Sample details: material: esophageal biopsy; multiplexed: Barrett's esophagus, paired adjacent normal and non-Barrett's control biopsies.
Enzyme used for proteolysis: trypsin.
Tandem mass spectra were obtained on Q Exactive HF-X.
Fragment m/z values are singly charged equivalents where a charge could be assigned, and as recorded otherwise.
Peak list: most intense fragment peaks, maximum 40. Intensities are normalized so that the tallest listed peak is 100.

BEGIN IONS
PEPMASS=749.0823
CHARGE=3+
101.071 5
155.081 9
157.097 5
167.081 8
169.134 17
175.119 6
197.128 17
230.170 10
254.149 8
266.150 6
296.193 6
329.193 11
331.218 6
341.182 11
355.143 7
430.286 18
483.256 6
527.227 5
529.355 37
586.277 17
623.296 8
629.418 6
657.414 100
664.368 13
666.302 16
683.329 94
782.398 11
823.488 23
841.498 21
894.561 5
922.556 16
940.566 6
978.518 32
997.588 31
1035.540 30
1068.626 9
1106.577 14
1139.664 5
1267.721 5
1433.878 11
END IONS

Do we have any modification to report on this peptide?
Yes. What should be reported: a TMT 6/10/11-plex tag on the N-terminus and carbamidomethylation on C18.

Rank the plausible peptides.
(tmt)-TVVQPSVGAAAGPVVPPC(cam)PGR
Certainty: 99%

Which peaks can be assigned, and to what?
101.071 is imm Q, 155.081 is GP internal, 157.097 is VG internal, 169.134 is PV-CO internal, 175.119 is y1, 197.128 is PV internal, 230.170 is whole tag, 254.149 is GPV internal, 329.193 is y3, 331.218 is b1, 341.182 is PSVG internal, 355.143 is PPC(cam) internal, 430.286 is b2, 483.256 is PSVGAA internal, 529.355 is b3, 586.277 is y5, 629.418 is a4, 657.414 is b4, 666.302 is y6-NH3, 683.329 is y6, 782.398 is y7, 823.488 is b6-H2O, 841.498 is b6, 922.556 is b7-H2O, 940.566 is b7, 978.518 is y9, 997.588 is b8, 1035.540 is y10, 1068.626 is b9, 1106.577 is y11, 1139.664 is b10, 1267.721 is b12

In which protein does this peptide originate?
Alpha-2-HS-glycoprotein (AHSG, P02765), residues 341 to 361.

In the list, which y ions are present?
y1, y3, y5, y6, y7, y9, y10 and y11.

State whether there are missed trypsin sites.
There are none.

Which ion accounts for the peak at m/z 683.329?
The signal at m/z 683.329 is annotated y6: the last 6 residues (PPCPGR), charge 1+.